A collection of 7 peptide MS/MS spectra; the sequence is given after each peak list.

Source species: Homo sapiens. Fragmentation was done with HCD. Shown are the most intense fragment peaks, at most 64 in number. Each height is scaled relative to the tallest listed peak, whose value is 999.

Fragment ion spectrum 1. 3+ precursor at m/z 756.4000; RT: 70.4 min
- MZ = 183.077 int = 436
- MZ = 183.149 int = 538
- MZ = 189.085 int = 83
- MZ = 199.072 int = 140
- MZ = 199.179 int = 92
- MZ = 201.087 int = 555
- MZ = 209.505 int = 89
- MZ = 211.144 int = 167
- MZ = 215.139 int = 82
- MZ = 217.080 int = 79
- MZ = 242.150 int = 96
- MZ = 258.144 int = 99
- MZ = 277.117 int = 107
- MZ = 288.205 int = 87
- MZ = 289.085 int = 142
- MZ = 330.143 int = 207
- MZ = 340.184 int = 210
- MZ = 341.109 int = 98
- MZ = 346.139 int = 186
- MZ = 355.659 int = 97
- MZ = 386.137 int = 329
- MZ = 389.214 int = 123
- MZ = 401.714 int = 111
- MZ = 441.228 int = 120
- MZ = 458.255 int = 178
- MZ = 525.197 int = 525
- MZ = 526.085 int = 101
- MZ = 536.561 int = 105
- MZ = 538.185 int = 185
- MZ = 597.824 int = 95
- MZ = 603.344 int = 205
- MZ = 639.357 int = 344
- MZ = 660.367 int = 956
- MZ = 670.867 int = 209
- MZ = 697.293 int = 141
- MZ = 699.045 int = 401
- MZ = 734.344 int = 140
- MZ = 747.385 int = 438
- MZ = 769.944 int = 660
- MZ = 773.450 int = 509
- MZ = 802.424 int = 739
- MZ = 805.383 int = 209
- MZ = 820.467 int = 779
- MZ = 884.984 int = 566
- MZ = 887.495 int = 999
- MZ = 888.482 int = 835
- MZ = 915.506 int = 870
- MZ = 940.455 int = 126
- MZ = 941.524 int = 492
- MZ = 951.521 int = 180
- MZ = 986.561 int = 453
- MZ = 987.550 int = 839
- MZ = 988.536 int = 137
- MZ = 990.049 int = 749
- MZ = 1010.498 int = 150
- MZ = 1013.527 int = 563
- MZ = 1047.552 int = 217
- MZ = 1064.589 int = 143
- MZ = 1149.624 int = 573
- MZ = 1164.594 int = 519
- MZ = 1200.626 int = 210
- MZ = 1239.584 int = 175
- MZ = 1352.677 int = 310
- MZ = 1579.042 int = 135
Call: [Acetyl]-MDPLETPIKDGILYQQHVK
Match confidence: very strong
Calculated monoisotopic mass: 2266.1668 Da
Intensity explained: 39%
What each peak is: 289.09: b2; 340.18: internal PLE; 386.14: b3; 401.71: y6^2; 458.26: y7^2; 639.36: y5; 660.37: y17^3; 769.94: y13^2; 802.42: y6; 820.47: y14^2; 884.98: y15^2; 915.51: y7; 941.52: y16^2; 990.05: y17^2; 1047.55: y18^2; 1200.63: y10; 1239.58: b11; 1352.68: b12

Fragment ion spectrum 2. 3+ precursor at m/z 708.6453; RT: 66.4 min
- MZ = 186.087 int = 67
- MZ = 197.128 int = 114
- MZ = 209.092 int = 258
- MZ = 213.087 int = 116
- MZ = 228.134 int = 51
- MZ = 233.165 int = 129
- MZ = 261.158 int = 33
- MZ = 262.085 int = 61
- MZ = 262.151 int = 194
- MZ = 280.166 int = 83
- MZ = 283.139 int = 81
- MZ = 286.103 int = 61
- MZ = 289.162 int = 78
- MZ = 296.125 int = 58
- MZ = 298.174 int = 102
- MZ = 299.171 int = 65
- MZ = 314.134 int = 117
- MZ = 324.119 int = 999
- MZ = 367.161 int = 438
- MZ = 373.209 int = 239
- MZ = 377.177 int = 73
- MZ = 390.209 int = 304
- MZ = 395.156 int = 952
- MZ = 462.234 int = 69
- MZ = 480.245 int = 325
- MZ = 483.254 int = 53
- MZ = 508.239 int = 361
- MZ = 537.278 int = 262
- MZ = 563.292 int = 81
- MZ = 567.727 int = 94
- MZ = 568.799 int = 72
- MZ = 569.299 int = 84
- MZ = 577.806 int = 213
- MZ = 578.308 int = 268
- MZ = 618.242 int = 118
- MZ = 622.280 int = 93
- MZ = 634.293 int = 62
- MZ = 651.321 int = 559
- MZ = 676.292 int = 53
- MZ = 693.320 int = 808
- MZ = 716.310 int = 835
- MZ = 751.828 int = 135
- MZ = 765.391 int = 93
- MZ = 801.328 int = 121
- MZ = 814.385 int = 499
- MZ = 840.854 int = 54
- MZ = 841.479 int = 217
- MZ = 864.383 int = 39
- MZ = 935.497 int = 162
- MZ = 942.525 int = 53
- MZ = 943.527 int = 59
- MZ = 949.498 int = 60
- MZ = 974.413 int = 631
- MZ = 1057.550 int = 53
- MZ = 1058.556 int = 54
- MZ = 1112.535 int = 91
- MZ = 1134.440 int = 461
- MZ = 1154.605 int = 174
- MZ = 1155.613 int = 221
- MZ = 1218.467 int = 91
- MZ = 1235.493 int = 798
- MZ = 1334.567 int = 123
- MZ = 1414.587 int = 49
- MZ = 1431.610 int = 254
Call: [Gln->pyro-Glu]-QPDAINAPVTC[Carbamidomethyl]C[Carbamidomethyl]YNFTNR
Match confidence: very strong
Calculated monoisotopic mass: 2122.9201 Da
Intensity explained: 76%
What each peak is: 186.09: internal NA; 197.13: internal PV; 209.09: b2; 213.09: internal PD; 228.13: internal IN; 262.09: internal TC[Carbamidomethyl]; 280.17: internal PVT-18; 283.14: internal NAP; 289.16: y2; 296.13: a3; 298.17: internal PVT; 299.17: internal AIN; 324.12: b3; 367.16: a4; 390.21: y3; 395.16: b4; 480.25: a5; 508.24: b5; 537.28: y4; 567.73: y8^2; 622.28: b6; 634.29: y5-17; 651.32: y5; 676.29: b7-17; 693.32: b7; 716.31: y11^2; 751.83: y12^2; 814.39: y6; 974.41: y7; 1134.44: y8; 1218.47: y9-17; 1235.49: y9; 1334.57: y10; 1414.59: y11-17; 1431.61: y11

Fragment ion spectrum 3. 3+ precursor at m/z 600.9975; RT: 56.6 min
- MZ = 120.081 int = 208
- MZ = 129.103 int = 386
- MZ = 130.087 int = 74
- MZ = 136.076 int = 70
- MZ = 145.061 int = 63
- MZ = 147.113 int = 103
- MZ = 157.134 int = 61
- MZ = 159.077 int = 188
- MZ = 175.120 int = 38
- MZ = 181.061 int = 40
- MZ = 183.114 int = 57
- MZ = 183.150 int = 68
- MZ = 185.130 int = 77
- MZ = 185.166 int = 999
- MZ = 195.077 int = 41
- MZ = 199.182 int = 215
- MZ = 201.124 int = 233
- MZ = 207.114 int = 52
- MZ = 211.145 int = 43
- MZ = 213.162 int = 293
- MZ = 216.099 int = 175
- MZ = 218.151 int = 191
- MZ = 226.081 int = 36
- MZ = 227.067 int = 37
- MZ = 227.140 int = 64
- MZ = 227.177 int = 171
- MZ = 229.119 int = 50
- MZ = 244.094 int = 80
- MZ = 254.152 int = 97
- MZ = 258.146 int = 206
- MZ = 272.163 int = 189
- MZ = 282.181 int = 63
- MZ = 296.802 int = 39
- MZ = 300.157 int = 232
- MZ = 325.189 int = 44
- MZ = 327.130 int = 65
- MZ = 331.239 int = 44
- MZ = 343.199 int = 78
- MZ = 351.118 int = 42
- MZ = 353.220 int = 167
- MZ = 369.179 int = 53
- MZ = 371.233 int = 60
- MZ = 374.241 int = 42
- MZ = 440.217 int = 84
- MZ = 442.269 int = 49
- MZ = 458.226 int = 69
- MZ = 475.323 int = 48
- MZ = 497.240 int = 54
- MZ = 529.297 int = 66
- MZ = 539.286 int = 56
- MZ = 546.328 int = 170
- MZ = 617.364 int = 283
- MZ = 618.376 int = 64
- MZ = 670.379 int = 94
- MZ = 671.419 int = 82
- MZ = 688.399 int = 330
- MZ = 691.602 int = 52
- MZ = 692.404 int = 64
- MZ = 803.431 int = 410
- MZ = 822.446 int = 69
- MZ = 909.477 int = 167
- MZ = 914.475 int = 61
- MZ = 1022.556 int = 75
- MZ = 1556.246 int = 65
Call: VISALADLSQDAANTLAK
Match confidence: very strong
Calculated monoisotopic mass: 1799.9629 Da
Intensity explained: 66%
What each peak is: 129.10: y1-18; 130.09: y1-17; 147.11: y1; 157.13: internal AL-28; 159.08: internal SA; 185.13: internal AL; 185.17: a2; 201.12: y2-17; 213.16: b2; 216.10: internal SQ; 218.15: y2; 229.12: internal DL; 244.09: internal QD; 254.15: internal ISA-18; 272.16: internal ISA; 282.18: b3-18; 300.16: internal LAD; 331.24: y3; 343.20: internal SALA; 353.22: b4-18; 371.23: b4; 529.30: y5-17; 546.33: y5; 617.36: y6; 670.38: b7; 688.40: y7; 803.43: y8; 914.48: y9-17

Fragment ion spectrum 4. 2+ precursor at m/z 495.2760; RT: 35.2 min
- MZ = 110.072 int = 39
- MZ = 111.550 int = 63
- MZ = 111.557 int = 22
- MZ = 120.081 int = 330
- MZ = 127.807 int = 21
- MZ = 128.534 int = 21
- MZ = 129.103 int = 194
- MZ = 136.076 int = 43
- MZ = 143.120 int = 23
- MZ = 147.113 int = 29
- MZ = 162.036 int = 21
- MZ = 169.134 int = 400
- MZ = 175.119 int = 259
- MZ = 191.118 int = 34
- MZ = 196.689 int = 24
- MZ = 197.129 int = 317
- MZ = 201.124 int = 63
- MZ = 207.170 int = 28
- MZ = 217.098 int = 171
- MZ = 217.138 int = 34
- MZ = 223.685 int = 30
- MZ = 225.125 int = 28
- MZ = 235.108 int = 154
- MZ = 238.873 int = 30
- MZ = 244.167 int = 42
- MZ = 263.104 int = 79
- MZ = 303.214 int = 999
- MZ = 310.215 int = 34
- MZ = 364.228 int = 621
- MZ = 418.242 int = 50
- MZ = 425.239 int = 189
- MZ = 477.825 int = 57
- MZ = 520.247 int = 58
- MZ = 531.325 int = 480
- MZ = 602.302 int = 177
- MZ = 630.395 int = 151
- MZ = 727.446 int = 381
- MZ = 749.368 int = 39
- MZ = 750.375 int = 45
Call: FDPVLDKR
Match confidence: very strong
Calculated monoisotopic mass: 988.5342 Da
Intensity explained: 77%
What each peak is: 120.08: Imm-F; 169.13: internal PV-28; 175.12: y1; 197.13: internal PV; 235.11: a2; 263.10: b2; 303.21: y2; 310.22: internal PVL; 364.23: y6^2; 418.24: y3; 425.24: internal DPVL; 531.33: y4; 630.40: y5; 727.45: y6

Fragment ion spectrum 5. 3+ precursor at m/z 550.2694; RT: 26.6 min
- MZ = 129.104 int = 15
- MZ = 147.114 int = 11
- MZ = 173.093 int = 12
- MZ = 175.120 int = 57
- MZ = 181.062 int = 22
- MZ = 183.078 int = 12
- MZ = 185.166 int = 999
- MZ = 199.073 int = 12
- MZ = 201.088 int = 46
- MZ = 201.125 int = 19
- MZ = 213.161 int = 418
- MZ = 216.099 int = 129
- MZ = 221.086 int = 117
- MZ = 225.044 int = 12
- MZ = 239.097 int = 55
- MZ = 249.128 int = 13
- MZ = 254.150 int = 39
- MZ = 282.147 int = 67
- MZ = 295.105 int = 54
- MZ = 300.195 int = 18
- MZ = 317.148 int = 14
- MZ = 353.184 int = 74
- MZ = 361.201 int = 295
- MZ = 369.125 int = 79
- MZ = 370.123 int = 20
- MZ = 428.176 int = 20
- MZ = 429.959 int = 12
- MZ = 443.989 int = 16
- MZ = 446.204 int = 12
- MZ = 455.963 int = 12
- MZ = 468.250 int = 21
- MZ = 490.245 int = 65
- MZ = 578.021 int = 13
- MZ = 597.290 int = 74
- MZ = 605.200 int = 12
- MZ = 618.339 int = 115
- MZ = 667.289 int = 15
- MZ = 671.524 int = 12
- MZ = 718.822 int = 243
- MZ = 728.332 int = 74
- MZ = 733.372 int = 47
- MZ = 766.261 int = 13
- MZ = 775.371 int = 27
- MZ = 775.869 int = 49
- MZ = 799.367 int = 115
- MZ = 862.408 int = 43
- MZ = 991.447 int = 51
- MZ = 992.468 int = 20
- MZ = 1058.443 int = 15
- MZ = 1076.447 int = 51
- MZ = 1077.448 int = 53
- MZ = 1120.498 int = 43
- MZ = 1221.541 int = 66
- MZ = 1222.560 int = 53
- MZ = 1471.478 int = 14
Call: VLSQTEEEDKEWR
Match confidence: very strong
Calculated monoisotopic mass: 1647.7740 Da
Intensity explained: 68%
What each peak is: 175.12: y1; 185.17: a2; 201.13: internal LS; 213.16: b2; 216.10: internal SQ; 300.20: b3; 317.15: internal SQT; 361.20: y2; 490.25: y3; 618.34: y4; 718.82: y11^2; 733.37: y5; 775.37: y12^2; 775.87: y12^2 M+1; 862.41: y6; 991.45: y7; 1120.50: y8; 1221.54: y9

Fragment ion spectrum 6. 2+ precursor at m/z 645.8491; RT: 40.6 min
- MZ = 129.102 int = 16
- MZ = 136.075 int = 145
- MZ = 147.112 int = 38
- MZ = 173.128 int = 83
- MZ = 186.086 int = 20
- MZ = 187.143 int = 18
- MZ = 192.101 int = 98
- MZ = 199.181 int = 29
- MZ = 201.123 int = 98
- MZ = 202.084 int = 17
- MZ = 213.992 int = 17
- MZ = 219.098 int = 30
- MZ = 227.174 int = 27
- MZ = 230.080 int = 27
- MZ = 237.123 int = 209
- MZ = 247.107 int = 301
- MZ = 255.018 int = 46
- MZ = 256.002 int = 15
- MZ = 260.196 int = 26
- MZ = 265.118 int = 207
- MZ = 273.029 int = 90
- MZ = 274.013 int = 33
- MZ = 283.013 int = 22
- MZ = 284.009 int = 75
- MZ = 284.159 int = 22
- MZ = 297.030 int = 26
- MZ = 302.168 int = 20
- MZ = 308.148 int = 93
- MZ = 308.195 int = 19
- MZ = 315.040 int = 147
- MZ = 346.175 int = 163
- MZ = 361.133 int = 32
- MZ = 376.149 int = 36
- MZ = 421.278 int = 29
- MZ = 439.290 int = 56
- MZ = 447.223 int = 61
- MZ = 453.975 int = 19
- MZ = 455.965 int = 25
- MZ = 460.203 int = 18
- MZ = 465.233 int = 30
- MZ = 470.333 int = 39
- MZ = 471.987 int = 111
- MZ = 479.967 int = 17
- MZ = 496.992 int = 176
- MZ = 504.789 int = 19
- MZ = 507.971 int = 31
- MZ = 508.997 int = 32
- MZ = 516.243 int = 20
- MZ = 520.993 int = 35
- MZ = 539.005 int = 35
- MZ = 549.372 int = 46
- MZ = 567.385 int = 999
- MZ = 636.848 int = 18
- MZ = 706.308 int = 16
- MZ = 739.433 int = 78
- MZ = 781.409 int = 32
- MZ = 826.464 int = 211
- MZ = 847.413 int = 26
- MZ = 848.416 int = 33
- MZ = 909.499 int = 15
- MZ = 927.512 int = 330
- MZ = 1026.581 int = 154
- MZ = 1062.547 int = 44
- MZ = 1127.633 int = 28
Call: YTVTSGDPPLLK
Match confidence: very strong
Calculated monoisotopic mass: 1289.6867 Da
Intensity explained: 69%
What each peak is: 129.10: y1-18; 136.08: Imm-Y; 147.11: y1; 173.13: internal TV-28; 199.18: internal LL-28; 201.12: internal TV; 227.17: internal LL; 237.12: a2; 247.11: b2-18; 260.20: y2; 265.12: b2; 284.16: internal TVT-18; 302.17: internal TVT; 308.20: internal PPL; 346.18: b3-18; 361.13: internal TSGD; 421.28: internal PPLL; 447.22: b4-18; 465.23: b4; 470.33: y4; 504.79: y10-18^2; 567.39: y5; 636.85: p-18^2; 706.31: b7-18; 739.43: y7; 826.46: y8; 909.50: y9-18; 927.51: y9; 1026.58: y10; 1127.63: y11

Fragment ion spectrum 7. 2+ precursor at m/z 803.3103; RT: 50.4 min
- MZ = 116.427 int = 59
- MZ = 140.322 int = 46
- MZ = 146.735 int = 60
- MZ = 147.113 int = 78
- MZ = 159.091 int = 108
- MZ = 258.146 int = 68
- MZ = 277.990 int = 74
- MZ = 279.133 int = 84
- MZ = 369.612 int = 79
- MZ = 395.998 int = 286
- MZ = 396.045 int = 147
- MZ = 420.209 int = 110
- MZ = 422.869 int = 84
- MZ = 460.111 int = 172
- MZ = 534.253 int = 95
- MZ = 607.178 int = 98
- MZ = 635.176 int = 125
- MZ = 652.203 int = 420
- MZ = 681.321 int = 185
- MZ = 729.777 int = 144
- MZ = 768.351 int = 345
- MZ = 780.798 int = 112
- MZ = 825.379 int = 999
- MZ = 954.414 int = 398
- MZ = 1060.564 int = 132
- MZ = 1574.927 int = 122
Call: [Carbamyl]-N[Deamidated]WFC[Carbamidomethyl]EGSFNGSEK
Match confidence: strong
Competing matches: [Carbamyl]-NWFC[Carbamidomethyl]EGSFNGSEK with an M+1 precursor - very weak
The extra dalton could be deamidation or an isotope peak.
Calculated monoisotopic mass: 1604.6202 Da
Intensity explained: 52%
What each peak is for the first candidate: 147.11: y1; 159.09: Imm-W; 258.15: y2-18; 420.21: y4; 534.25: y5; 681.32: y6; 768.35: y7; 825.38: y8; 954.41: y9